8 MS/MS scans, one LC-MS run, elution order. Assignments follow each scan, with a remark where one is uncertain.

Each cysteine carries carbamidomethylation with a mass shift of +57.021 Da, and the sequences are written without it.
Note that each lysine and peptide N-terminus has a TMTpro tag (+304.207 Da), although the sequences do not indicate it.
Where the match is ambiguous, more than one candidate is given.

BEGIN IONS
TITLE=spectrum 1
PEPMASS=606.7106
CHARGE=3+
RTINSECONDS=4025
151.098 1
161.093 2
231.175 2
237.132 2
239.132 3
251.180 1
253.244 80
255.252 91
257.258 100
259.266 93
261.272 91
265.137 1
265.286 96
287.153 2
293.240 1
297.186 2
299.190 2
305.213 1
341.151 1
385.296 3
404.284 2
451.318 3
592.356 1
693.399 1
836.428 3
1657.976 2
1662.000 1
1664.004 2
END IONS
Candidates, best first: {"VTSEDKVK": "90%"}
Modified residues: only the fixed ones | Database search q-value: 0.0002
Peak assignments:
836.428,b5+
451.318,y1+
404.284,b1+
305.213,tag ion
592.356,b3+

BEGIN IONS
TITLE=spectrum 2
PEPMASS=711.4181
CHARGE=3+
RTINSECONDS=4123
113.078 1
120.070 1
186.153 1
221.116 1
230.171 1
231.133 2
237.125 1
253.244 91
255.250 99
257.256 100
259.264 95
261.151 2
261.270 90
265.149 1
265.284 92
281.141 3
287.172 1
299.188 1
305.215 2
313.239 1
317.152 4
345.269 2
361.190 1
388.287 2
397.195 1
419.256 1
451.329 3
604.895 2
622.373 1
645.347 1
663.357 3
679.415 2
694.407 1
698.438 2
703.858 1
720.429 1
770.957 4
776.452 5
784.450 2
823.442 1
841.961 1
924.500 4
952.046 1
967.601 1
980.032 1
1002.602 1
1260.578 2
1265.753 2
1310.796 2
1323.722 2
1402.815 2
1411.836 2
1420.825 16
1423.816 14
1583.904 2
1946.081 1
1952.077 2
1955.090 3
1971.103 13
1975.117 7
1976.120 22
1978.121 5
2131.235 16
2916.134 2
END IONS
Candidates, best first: {"TGEALKTEENK": "90%"}
Modified residues: only the fixed ones | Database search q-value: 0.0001
Peak assignments:
1420.825,b8-H2O+
776.452,b5+
924.500,y5+
770.957,y8++
663.357,b4+
305.215,tag ion
784.450,b9++
645.347,b4-H2O+
823.442,y4+
694.407,y3+

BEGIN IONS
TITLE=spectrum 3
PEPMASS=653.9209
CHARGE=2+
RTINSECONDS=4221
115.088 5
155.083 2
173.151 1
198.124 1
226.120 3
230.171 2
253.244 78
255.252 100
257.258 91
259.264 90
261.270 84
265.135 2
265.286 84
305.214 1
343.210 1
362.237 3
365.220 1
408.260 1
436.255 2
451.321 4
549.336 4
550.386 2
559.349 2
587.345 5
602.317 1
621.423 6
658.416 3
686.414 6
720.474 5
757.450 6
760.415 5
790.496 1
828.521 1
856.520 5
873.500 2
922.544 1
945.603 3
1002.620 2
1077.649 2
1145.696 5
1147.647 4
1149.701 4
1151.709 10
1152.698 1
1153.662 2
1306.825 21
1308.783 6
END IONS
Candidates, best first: {"GPQVAVK": "90%"}
Modified residues: only the fixed ones | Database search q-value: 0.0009
Peak assignments:
1306.825,precursor+
686.414,b4+
757.450,b5+
621.423,y3+
587.345,b3+
856.520,b6+
451.321,y1+
945.603,y6+
362.237,b1+
658.416,a4+
559.349,a3+
550.386,y2+
828.521,a6+
305.214,tag ion

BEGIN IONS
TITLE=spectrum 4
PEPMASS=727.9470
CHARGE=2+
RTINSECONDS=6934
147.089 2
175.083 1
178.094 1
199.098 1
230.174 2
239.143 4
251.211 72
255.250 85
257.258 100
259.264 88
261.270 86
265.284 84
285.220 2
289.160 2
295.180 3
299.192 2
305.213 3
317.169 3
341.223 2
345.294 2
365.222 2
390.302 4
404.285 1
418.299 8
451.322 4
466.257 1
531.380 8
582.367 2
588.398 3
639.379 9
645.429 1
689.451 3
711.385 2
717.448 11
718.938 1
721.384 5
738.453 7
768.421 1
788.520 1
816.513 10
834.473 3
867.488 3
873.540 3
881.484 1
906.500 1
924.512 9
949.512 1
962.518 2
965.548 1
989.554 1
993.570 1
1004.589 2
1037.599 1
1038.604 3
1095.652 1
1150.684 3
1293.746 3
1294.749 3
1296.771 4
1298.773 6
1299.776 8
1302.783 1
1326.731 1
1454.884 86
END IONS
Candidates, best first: {"ILGEVGMK": "90%"}
Modified residues: only the fixed ones | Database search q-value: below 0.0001
Peak assignments:
1454.884,precursor+
717.448,b4+
816.513,b5+
924.512,y6+
639.379,y3+
418.299,b1+
531.380,b2+
738.453,y4+
390.302,a1+
451.322,y1+
867.488,y5+
588.398,b3+
873.540,b6+
689.451,a4+
305.213,tag ion
582.367,y2+
1004.589,b7+
718.938,precursor-H2O++
788.520,a5+
906.500,y6-H2O+
1037.599,y7+

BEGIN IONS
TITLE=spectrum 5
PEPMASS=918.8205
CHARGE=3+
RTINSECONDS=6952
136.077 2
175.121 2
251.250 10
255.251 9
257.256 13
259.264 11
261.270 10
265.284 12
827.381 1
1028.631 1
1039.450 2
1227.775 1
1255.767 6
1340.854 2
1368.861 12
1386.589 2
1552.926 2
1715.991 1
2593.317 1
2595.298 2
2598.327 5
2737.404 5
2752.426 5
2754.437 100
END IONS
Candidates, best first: {"KYQLNLPSYPDTECVYR": "90%"}
Modified residues: only the fixed ones | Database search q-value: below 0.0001
Peak assignments:
2754.437,precursor+
1368.861,b6+
1255.767,b5+
1552.926,b8+
136.077,imm Y
1340.854,a6+
1386.589,y11+
175.121,y1+
1039.450,y8+
1028.631,b3+
1715.991,b9+
827.381,y6+
1227.775,a5+

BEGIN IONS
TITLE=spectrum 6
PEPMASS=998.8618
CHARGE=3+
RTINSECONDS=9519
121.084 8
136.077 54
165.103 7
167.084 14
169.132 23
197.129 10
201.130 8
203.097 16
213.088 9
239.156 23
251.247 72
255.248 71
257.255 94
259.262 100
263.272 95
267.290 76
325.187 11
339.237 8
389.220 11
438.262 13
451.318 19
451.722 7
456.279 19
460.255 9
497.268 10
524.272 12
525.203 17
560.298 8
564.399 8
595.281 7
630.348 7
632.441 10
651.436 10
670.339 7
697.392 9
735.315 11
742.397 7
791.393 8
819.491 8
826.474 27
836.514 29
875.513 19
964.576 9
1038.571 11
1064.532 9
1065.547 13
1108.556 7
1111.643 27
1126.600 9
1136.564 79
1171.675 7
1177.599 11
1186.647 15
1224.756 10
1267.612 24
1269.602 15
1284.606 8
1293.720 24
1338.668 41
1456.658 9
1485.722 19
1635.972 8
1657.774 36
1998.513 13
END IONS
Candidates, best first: {"SVDETTQAMAFDGIIFQGQSLK": "99%"}
Modified residues: only the fixed ones | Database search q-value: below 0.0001
Peak assignments:
1136.564,b8+
1338.668,b10+
1657.774,b13+
836.514,y5+
1111.643,y7+
1267.612,b9+
451.318,y1+
1485.722,b11+
1065.547,b7+
389.220,internal-IFQ
651.436,y3+
964.576,y6+
564.399,y2+
819.491,y5-NH3+

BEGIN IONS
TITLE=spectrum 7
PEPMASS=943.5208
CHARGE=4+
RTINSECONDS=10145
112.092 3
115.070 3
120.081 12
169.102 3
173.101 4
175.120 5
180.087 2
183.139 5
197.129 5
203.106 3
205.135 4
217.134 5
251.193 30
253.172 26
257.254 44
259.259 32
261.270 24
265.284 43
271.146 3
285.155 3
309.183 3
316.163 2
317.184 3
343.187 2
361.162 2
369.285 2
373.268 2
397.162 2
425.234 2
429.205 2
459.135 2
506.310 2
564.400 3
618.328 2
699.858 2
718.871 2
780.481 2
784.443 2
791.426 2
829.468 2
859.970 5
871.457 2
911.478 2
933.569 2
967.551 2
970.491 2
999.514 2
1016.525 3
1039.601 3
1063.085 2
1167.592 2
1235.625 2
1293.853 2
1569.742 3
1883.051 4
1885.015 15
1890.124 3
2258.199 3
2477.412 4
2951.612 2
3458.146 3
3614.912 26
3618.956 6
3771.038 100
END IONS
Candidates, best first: {"SLAEDFAEQPIKDAVITVPAFFNQAERR": "60%"}
Peak assignments:
3771.038,precursor+
120.081,imm F
859.970,y15++
175.120,y1+
2951.612,y23+
1235.625,y10+
1167.592,b8+
618.328,y10++

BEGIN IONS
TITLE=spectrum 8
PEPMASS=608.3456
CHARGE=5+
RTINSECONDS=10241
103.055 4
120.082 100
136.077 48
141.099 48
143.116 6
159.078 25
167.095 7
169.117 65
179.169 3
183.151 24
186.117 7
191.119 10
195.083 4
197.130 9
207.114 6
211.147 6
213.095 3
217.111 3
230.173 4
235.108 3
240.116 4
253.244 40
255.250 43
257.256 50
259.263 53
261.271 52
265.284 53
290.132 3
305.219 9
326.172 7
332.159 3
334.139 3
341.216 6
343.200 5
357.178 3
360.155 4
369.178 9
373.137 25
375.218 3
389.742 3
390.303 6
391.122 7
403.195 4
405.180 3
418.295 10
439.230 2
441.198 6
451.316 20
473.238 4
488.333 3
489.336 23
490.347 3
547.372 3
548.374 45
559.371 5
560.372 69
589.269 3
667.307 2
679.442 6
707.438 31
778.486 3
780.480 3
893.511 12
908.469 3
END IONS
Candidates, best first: {"IAAFADAAVDPIDFPVAPAYAVPK": "90%"}
Modified residues: only the fixed ones | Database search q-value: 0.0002
Peak assignments:
120.082,imm F
560.372,b3+
136.077,imm Y
548.374,y2+
707.438,b4+
489.336,b2+
451.316,y1+
893.511,b6+
418.295,b1+
326.172,internal-DPI
679.442,a4+
390.303,a1+
441.198,internal-DPID
403.195,internal-APAY
360.155,internal-DFP
473.238,internal-PIDF
405.180,internal-AFAD
332.159,internal-PAY
778.486,b5+
357.178,internal-DAAV
334.139,internal-FAD

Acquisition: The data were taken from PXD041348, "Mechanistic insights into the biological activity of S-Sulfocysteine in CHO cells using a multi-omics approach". Species of origin: Cricetulus griseus. Sample details: run type: fraction series; strain: CHO-K1 GS; material: cells; extract: tryptic peptides, high pH reversed-phase fraction; fraction: fraction 3. Digestion protease: trypsin. What were the spectra measured on? timsTOF Pro.